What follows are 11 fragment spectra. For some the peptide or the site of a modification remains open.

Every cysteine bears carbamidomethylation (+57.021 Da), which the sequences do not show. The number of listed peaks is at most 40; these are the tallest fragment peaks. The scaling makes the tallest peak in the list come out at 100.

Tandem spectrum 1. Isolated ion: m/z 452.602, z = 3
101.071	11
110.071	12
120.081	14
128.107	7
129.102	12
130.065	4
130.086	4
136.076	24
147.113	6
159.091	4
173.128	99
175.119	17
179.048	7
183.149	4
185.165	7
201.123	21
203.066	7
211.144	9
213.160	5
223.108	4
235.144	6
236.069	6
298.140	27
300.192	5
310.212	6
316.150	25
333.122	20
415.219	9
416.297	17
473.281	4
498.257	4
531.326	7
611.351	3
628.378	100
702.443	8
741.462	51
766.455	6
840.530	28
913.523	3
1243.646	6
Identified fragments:
y_5	628.378
a_2	173.128
y_6	741.462
y_7	840.530
b_3-H2O	298.140
b_3	316.150
b_2	201.123
y_1	175.119
y_3	416.297
int(VDSL)	415.219
int(LP)	211.144
int(LV-CO)	185.165
y_4	531.326
int(DS)	203.066
int(VLP)	310.212
int(LV)	213.160
int(SLV)	300.192
int(LP-CO)	183.149
b_5-H2O	498.257
y_5-NH3	611.351
Proposed sequence: TVDSLVLPDLKR
Confidence: almost certain
Modifications: none
Intensity explained: 73%
Backbone bonds with an ion: 8 of 11
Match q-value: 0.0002
Observed mass: 1354.784 Da
Stretches of unproven order: T1-V2, S4-L5, L10-K11

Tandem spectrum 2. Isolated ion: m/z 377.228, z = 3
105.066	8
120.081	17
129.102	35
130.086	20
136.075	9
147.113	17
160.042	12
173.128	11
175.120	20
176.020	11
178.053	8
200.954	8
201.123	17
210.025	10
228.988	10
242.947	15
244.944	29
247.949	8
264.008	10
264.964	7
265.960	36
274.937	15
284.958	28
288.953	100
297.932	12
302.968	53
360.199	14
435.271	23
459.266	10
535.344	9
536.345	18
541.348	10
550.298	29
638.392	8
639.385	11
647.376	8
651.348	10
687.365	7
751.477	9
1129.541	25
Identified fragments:
y_1	175.120
y_3	360.199
y_4	459.266
Proposed sequence: KLGASLTVNAR
Confidence: highly likely
Modifications: none
Intensity explained: 6%
Backbone bonds with an ion: 3 of 10
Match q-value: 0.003
Observed mass: 1128.662 Da
Stretches of unproven order: K1-T7, N9-A10

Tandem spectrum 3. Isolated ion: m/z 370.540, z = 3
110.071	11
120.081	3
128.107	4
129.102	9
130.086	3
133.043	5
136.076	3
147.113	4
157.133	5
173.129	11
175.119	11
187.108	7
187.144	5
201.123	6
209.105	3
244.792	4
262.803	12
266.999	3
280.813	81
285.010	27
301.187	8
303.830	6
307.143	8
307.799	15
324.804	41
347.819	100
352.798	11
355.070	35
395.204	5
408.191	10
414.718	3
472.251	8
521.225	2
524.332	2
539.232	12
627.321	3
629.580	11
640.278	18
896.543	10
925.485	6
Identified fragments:
y_1	175.119
y_4	472.251
y_8	925.485
a_2	157.133
y_7²⁺	414.718
Proposed sequence: LAPNNKPEAR
Confidence: highly likely
Modifications: none
Intensity explained: 6%
Backbone bonds with an ion: 4 of 9
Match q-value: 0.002
Observed mass: 1108.598 Da
Stretches of unproven order: L1-A2, N4-K6, P7-A9

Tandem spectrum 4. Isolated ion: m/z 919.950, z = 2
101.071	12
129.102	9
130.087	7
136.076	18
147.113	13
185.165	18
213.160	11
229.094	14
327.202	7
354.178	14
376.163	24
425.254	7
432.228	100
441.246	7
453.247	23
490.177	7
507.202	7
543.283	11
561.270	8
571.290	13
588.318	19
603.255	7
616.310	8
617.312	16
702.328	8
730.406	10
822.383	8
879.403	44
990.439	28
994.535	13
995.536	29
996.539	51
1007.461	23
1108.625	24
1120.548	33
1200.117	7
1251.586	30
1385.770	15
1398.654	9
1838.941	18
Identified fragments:
y_4	432.228
y_9	879.403
y_11	1120.548
y_12	1251.586
y_10-NH3	990.439
int(NNF)	376.163
y_10	1007.461
b_5	588.318
a_2	185.165
int(NN)	229.094
b_5-NH3	571.290
y_1	147.113
Imm-Q	101.071
b_2	213.160
y_1-H2O	129.102
y_13	1398.654
y_8	822.383
y_5	561.270
b_6-NH3	702.328
b_3	327.202
b_4	441.246
int(NNFM)	507.202
y_1-NH3	130.087
Proposed sequence: VINNFMIQGGGFEPGMK
Confidence: almost certain
Modifications: none
Intensity explained: 62%
Backbone bonds with an ion: 11 of 16
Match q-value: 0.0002
Observed mass: 1837.885 Da
Stretches of unproven order: V1-I2, G10-F12, P14-M16

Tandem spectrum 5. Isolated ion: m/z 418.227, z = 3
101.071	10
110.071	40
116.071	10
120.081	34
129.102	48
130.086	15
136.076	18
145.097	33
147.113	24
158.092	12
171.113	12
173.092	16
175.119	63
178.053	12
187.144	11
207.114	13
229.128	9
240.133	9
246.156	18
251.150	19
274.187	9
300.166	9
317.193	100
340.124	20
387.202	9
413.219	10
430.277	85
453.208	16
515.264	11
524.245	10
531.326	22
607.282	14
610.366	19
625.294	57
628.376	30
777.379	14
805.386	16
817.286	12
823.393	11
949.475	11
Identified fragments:
y_3	317.193
y_4	430.277
y_1	175.119
b_6	625.294
Imm-H	110.071
a_2	145.097
y_6	628.376
y_5	531.326
int(HSD)	340.124
y_6-H2O	610.366
int(LH)	251.150
y_2	246.156
b_8-H2O	805.386
int(LHSD)	453.208
b_2	173.092
b_6-H2O	607.282
y_1-NH3	158.092
b_8	823.393
y_2-NH3	229.128
y_3-NH3	300.166
Proposed sequence: TALHSDPTIAAR
Confidence: almost certain
Modifications: none
Intensity explained: 67%
Backbone bonds with an ion: 7 of 11
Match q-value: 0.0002
Observed mass: 1251.659 Da
Stretches of unproven order: T1-A2, L3-D6

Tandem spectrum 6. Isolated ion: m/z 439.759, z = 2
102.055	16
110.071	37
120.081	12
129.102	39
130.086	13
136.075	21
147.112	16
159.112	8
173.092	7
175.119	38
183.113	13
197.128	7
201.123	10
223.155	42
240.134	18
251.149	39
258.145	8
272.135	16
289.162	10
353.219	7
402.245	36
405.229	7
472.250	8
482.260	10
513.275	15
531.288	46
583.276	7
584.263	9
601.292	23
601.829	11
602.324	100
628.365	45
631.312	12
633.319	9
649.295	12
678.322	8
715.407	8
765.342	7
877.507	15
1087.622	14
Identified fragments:
y_6	628.365
a_2	223.155
y_1-H2O	129.102
b_2	251.149
Imm-H	110.071
int(PAA)	240.134
y_1	147.112
Imm-E	102.055
y_1-NH3	130.086
int(PAALE)	482.260
y_2-H2O	258.145
int(LPAA)	353.219
Proposed sequence: HLPAALEK
Confidence: highly likely
Modifications: none
Intensity explained: 37%
Backbone bonds with an ion: 2 of 7
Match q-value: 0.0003
Observed mass: 877.503 Da
Stretches of unproven order: H1-L2, P3-E7

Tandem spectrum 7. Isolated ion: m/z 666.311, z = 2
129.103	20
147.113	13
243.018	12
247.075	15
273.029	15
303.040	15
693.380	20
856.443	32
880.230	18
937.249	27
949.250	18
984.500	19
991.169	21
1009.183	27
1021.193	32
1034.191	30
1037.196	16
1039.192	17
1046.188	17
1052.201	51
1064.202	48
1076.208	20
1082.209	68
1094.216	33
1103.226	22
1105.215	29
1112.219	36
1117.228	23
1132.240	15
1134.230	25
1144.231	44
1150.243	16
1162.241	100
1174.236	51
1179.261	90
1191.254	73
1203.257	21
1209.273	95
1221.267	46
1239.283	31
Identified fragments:
y_8	856.443
y_7	693.380
y_1-H2O	129.103
y_10	984.500
b_2	247.075
y_1	147.113
Proposed sequence: MDTGAYTSSLSAK
Confidence: highly likely
Modifications: none
Intensity explained: 9%
Backbone bonds with an ion: 5 of 12
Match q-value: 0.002
Observed mass: 1330.607 Da
Stretches of unproven order: M1-D2, G4-A5, T7-A12

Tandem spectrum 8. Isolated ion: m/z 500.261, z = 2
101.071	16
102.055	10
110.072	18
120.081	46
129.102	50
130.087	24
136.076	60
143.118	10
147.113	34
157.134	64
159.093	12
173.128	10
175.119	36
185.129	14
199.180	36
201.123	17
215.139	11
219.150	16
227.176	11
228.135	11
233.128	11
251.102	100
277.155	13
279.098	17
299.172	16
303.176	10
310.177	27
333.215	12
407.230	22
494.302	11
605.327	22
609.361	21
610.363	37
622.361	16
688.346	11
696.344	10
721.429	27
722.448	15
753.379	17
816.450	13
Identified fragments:
a_2	251.102
Imm-Y	136.076
y_1-H2O	129.102
y_1	147.113
y_2	310.177
y_6	721.429
y_1-NH3	130.087
y_5-NH3	605.327
b_2	279.098
y_5	622.361
int(VQA)	299.172
Imm-Q	101.071
y_4	494.302
Proposed sequence: DYVQALYK
Confidence: almost certain
Modifications: none
Intensity explained: 45%
Backbone bonds with an ion: 5 of 7
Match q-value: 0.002
Observed mass: 998.507 Da
Stretches of unproven order: D1-Y2, A5-L6

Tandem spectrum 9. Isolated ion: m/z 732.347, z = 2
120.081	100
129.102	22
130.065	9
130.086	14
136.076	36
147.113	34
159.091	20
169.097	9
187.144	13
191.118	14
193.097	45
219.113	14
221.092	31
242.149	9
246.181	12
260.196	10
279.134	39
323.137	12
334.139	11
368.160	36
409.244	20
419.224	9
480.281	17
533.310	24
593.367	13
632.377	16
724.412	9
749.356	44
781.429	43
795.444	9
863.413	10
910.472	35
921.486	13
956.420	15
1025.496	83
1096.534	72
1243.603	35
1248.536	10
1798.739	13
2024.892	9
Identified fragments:
Imm-F	120.081
y_9	1025.496
y_10	1096.534
a_2	193.097
y_7	781.429
Imm-Y	136.076
b_3	368.160
y_11	1243.603
y_8	910.472
y_1	147.113
b_2	221.092
y_1-H2O	129.102
y_3	409.244
y_4	480.281
y_1-NH3	130.086
int(FA)	219.113
int(FA-CO)	191.118
y_5	593.367
y_2	246.181
int(FAD)	334.139
y_6	724.412
Proposed sequence: GYFADEGMLAYVK
Confidence: almost certain
Modifications: none
Intensity explained: 70%
Backbone bonds with an ion: 11 of 12
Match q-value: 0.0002
Observed mass: 1462.679 Da
Stretches of unproven order: G1-Y2

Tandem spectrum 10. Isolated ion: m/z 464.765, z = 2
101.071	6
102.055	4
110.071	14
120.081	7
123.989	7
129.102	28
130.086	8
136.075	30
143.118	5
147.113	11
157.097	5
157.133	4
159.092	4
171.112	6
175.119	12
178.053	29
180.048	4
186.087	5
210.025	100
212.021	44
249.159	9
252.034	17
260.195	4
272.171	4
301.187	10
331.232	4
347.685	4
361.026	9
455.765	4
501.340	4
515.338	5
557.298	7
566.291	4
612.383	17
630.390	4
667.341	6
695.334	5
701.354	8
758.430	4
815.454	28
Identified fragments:
y_6	612.383
y_1	175.119
a_1	101.071
y_5	515.338
parent-H2O²⁺	455.765
b_6-H2O	566.291
Proposed sequence: QSTPGIGIR
Confidence: highly likely
Modifications: none
Intensity explained: 10%
Backbone bonds with an ion: 3 of 8
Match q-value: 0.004
Observed mass: 927.515 Da
Stretches of unproven order: Q1-T3, G5-I8

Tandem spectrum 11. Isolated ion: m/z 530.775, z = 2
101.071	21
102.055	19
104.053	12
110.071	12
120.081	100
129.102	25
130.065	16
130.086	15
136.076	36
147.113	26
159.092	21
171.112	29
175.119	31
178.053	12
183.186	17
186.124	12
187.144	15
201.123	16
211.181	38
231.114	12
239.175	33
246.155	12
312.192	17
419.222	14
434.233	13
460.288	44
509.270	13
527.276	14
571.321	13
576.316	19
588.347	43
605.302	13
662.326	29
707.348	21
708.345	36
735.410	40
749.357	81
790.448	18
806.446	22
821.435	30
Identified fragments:
Imm-F	120.081
y_1	175.119
b_2	171.112
y_5	571.321
y_2	246.155
Proposed sequence: GLGDFPDIAR
Confidence: about even
Observed mass: 1059.535 Da

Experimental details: The sample was digested using trypsin. Note that fragments of known charge are reported as if singly charged.